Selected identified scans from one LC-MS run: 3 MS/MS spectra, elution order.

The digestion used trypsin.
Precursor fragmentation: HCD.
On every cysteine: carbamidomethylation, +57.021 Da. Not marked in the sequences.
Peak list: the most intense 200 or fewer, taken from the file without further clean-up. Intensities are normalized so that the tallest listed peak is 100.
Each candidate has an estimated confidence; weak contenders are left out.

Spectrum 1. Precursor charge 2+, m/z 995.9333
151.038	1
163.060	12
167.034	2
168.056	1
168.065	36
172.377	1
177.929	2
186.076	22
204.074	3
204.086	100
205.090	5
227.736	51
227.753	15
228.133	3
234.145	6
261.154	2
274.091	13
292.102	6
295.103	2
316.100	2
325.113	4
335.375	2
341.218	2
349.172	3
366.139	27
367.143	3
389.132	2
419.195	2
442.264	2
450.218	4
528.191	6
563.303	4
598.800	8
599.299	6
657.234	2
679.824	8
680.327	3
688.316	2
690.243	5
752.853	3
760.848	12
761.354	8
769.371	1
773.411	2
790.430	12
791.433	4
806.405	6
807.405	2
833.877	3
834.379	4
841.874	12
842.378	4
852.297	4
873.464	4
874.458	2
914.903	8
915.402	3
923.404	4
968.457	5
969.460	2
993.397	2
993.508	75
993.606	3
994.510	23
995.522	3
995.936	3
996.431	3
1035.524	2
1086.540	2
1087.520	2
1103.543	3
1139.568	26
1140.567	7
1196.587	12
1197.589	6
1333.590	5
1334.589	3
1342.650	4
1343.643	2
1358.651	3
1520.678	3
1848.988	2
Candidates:
- LNLTDSK plus an N-glycan near 1200 Da; its composition is open (0.90)
Matched peaks: 168.065 = oxonium HexNAc-2H2O, 186.076 = oxonium HexNAc-H2O, 204.086 = oxonium HexNAc, 205.090 = oxonium HexNAc isotope, 228.133 = b2+, 234.145 = y2+, 341.218 = b3+, 349.172 = y3+, 366.139 = oxonium HexHexNAc, 367.143 = oxonium HexHexNAc isotope, 442.264 = b4+, 450.218 = y4+, 528.191 = oxonium Hex2HexNAc, 563.303 = y5+, 598.800 = Y2++, 599.299 = Y2++ isotope, 679.824 = Y3++, 680.327 = Y3++ isotope, 760.848 = Y4++, 761.354 = Y4++ isotope, 790.430 = Y0+, 791.433 = Y0+ isotope, 841.874 = Y5++, 842.378 = Y5++ isotope, 993.508 = Y1+, 994.510 = Y1+ isotope, 995.522 = Y1+ 2nd isotope, 995.936 = prec++, 996.431 = prec++ isotope, 1139.568 = Y1+Fuc+, 1140.567 = Y1+Fuc+ isotope, 1196.587 = Y2+, 1197.589 = Y2+ isotope, 1342.650 = Y2+Fuc+, 1343.643 = Y2+Fuc+ isotope, 1358.651 = Y3+

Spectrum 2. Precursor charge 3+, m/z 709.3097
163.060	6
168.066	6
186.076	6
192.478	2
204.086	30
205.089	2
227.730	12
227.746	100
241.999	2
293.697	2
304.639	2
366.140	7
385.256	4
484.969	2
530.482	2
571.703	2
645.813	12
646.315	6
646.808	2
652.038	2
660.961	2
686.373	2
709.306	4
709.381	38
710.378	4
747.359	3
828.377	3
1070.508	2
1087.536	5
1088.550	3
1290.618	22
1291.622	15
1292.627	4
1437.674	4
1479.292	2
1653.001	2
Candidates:
- DNATDSVPLR carrying about 1038 Da of N-glycan of unsettled composition (0.90)
Matched peaks: 168.066 = oxonium HexNAc-2H2O, 186.076 = oxonium HexNAc-H2O, 204.086 = oxonium HexNAc, 205.089 = oxonium HexNAc isotope, 366.140 = oxonium HexHexNAc, 385.256 = y3+, 645.813 = Y1++, 646.315 = Y1++ isotope, 686.373 = y6+, 709.306 = prec+++, 747.359 = Y2++, 828.377 = Y3++, 1087.536 = Y0+, 1290.618 = Y1+, 1291.622 = Y1+ isotope, 1292.627 = Y1+ 2nd isotope

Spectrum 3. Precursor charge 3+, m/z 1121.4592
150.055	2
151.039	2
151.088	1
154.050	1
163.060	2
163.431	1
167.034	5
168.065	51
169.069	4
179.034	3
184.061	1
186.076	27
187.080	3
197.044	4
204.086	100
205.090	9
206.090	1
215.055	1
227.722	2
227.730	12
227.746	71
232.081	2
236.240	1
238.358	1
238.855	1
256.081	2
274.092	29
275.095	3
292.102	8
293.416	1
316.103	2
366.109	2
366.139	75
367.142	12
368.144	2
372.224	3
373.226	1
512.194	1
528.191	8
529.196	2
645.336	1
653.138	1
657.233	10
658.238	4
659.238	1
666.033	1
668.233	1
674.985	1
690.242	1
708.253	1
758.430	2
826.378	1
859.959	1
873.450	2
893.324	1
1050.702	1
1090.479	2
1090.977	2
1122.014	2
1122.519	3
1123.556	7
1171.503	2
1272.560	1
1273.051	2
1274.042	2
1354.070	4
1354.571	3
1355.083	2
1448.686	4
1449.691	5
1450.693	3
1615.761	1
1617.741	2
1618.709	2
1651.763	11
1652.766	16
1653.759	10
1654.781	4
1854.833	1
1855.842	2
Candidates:
- NSTLCDLCIGPAK carrying about 1914 Da of N-glycan of unsettled composition (0.90)
Matched peaks: 168.065 = oxonium HexNAc-2H2O, 169.069 = oxonium HexNAc-2H2O isotope, 186.076 = oxonium HexNAc-H2O, 187.080 = oxonium HexNAc-H2O isotope, 204.086 = oxonium HexNAc, 205.090 = oxonium HexNAc isotope, 274.092 = oxonium NeuAc-H2O, 275.095 = oxonium NeuAc-H2O isotope, 292.102 = oxonium NeuAc, 366.139 = oxonium HexHexNAc, 367.142 = oxonium HexHexNAc isotope, 368.144 = oxonium HexHexNAc 2nd isotope, 372.224 = y4+, 373.226 = y4+ isotope, 528.191 = oxonium Hex2HexNAc, 529.196 = oxonium Hex2HexNAc isotope, 645.336 = y6+, 657.233 = oxonium HexHexNAcNeuAc, 658.238 = oxonium HexHexNAcNeuAc isotope, 659.238 = oxonium HexHexNAcNeuAc 2nd isotope, 758.430 = y7+, 826.378 = Y1++, 873.450 = y8+, 1448.686 = Y0+, 1449.691 = Y0+ isotope, 1450.693 = Y0+ 2nd isotope, 1651.763 = Y1+, 1652.766 = Y1+ isotope, 1653.759 = Y1+ 2nd isotope, 1854.833 = Y2+, 1855.842 = Y2+ isotope